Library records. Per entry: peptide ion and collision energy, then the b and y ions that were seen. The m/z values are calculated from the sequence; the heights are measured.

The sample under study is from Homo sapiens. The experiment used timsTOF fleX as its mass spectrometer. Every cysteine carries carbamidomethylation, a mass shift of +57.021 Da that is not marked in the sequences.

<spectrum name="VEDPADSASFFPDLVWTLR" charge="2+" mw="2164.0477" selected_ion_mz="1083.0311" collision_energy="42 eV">
<Mz>344.145 389.251 575.330 627.262 674.398 785.331 999.562 1019.432 1146.631 1263.553 1293.699 1380.731 1451.768</Mz>
<rel_int>144 509 646 999 790 353 470 359 392 320 392 307 300</rel_int>
<assignment>"b3" "y3" "y4" "b6" "y5" "b8" "y8" "b10" "y9" "b12" "y10" "y11" "y12"</assignment>
</spectrum>

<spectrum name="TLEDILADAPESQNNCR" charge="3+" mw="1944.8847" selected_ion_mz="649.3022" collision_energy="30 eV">
<Mz>335.150 344.182 346.151 389.667 449.193 459.209 502.714 538.233 563.235 572.293 595.746 631.265 685.377 691.294 756.414 778.326 871.441 907.369 942.478 1004.421 1075.458 1168.573 1190.485 1261.523</Mz>
<rel_int>505 256 390 425 360 222 999 394 417 574 253 394 291 302 321 601 191 295 421 957 96 302 92 176</rel_int>
<assignment>"y2" "b3" "y5 2+" "y6 2+" "y3" "b4" "y8 2+" "y9 2+" "y4" "b5" "y10 2+" "y11 2+" "b6" "y5" "b7" "y6" "b8" "y7" "b9" "y8" "y9" "b11" "y10" "y11"</assignment>
</spectrum>

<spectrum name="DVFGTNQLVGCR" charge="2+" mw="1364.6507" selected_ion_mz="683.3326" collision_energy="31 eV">
<Mz>335.150 362.171 392.171 419.193 491.239 520.240 604.324 732.382 762.342 846.425 875.426 947.473 1004.494 1151.563</Mz>
<rel_int>769 562 643 999 471 689 551 873 643 551 562 735 539 379</rel_int>
<assignment>"y2" "b3" "y3" "b4" "y4" "b5" "y5" "y6" "b7" "y7" "b8" "y8" "y9" "y10"</assignment>
</spectrum>

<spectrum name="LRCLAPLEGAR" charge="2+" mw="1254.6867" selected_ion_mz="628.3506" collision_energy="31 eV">
<Mz>303.178 614.344 642.357 713.394 824.481 826.478 953.524 986.509</Mz>
<rel_int>673 554 623 752 920 574 673 999</rel_int>
<assignment>"y3" "b5" "y6" "y7" "b7" "y8" "b8" "y9"</assignment>
</spectrum>

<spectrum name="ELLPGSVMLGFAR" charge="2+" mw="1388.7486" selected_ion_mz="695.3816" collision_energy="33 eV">
<Mz>243.134 356.218 393.224 450.246 694.370 696.393 793.439 880.471 1034.545</Mz>
<rel_int>999 709 304 331 554 972 364 446 419</rel_int>
<assignment>"b2" "b3" "y3" "y4" "y6" "b7" "y7" "y8" "y10"</assignment>
</spectrum>